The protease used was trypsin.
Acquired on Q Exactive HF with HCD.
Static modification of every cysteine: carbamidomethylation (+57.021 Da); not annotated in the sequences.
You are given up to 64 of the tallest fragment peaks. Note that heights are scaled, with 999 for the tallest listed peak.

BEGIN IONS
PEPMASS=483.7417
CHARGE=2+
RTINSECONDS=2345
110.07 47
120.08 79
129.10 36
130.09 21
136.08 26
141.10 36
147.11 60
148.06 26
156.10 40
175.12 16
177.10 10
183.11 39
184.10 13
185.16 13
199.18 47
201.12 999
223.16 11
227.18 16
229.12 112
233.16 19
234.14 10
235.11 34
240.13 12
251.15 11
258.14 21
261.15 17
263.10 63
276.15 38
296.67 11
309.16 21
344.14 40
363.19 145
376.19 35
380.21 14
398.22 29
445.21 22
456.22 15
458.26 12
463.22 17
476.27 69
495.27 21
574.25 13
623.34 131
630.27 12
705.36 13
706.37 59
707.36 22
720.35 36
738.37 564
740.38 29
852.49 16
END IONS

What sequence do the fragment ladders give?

The precursor m/z of 483.7417 at charge 2+ translates to a neutral mass of 965.469 Da.

Series: y; read from: C-terminus; start: water plus a proton (19.018):
y1 147.11: +128.09 = K
y2 276.15: +129.04 = E
y3 363.19: +87.04 = S
y4 476.27: +113.08 = L/I
y5 623.34: +147.07 = F
y6 738.37: +115.03 = D
MH+ minus the last y ion: 228.11 = perhaps D + L/I, or E + V, or M + P (order unknown)

b ions: N-terminus first, starting mass one proton (1.007):
b2 229.12: +228.11 = perhaps D + L/I, or E + V, or M + P (order unknown)
b3 344.14: +115.02 = D

Together the steps give <gap 228.11>DFLSEK, with each open stretch written as its mass. Leu and Ile weigh the same, so both are written L.

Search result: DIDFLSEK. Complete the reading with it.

228.11 Da is DI, whose residues add up to 228.111.
The whole peptide comes to 965.471 Da, against 965.469 measured.

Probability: 99%
Ions assigned:
imm(F): 120.08
y1-H2O: 129.10
y1-NH3: 130.09
y1: 147.11
a2: 201.12
b2: 229.12
int(DF-CO): 235.11
y2-H2O: 258.14
int(DF): 263.10
y2: 276.15
b3: 344.14
y3: 363.19
int(IDF): 376.19
y4-H2O: 458.26
int(DFLS): 463.22
y4: 476.27
y5: 623.34
y6-H2O: 720.35
y6: 738.37